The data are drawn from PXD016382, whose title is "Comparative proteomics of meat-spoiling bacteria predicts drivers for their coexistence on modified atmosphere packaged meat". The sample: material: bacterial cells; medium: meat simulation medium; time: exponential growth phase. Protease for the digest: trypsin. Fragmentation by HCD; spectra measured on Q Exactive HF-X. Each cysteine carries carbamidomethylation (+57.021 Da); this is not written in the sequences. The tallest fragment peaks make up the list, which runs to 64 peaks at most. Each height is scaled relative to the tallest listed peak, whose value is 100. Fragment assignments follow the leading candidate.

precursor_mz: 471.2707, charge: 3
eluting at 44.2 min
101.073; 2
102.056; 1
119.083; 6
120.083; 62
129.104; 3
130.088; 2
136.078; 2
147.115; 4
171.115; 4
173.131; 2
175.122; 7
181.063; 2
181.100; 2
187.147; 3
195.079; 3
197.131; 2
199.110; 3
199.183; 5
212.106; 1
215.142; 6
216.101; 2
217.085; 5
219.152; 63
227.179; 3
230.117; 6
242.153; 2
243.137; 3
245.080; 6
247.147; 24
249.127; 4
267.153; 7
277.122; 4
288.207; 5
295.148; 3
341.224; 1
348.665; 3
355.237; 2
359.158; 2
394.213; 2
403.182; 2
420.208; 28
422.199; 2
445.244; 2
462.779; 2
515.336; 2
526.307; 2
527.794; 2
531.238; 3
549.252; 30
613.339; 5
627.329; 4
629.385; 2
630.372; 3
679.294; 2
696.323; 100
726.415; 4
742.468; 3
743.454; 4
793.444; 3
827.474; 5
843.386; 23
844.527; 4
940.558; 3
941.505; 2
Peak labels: 147.115 -> y1, 526.307 -> y4, 613.339 -> y5, 827.474 -> y7, 940.558 -> y8, 230.117 -> b2, 359.158 -> b3, 129.104 -> y1-H2O, 130.088 -> y1-NH3, 212.106 -> b2-H2O, 101.073 -> imm Q, 102.056 -> imm E
Suggested sequence: TQEILTLSHIEK (probable, 90%)
PTMs: none
Calculated mass: 1410.7718 Da
Error: +13.0 ppm
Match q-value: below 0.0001
Measured neutral mass: 1410.790 Da
Stretches of unproven order: T1-Q2, T6-L7, H9-E11